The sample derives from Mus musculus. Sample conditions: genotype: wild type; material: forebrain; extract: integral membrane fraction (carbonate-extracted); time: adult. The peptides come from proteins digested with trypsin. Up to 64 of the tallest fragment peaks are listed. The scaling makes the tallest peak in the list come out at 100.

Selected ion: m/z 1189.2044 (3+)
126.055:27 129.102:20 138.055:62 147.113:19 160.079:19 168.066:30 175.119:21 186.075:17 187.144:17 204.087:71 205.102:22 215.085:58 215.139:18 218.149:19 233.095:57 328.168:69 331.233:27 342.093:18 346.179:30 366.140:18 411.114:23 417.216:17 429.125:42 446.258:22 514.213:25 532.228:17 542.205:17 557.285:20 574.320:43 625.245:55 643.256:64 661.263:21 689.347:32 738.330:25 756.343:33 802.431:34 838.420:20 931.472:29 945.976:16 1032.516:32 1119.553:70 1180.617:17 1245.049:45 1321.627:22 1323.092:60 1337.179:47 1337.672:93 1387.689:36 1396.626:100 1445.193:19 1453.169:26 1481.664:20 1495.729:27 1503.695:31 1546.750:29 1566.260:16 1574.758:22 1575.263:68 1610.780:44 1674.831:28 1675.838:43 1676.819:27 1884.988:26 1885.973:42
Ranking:
- EDDSLTIFGVAERDQGSYTC(+57.02)MASTELDQDLAK, probability 99%
Modifications: carbamidomethylation on C20 | Monoisotopic mass: 3564.5872 Da | Mass error: +1.2 ppm | Explained intensity: 39% | Bonds covered: 17 of 31 | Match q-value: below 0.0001 | From protein: Neurofascin (Nfasc, Q810U3) | Protein positions: 573-604 | Measured neutral mass: 3564.591 Da | Residues the ladder does not order: E1-L5, G9-V10, A11-T19, M21-A22
Explained peaks:
y1-18 129.102
y1 147.113
y2 218.149
y3 331.233
b3-18 342.093
b4-18 429.125
y4 446.258
b5-18 542.205
y5 574.320
b6-18 643.256
b6 661.263
y6 689.347
b7-18 756.343
y7 802.431
y8 931.472
y9 1032.516
y10 1119.553
y22^2+ 1245.049
y12 1321.627
y24^2+ 1323.092
y25^2+ 1396.626
y26^2+ 1453.169
y13 1481.664
y27^2+ 1503.695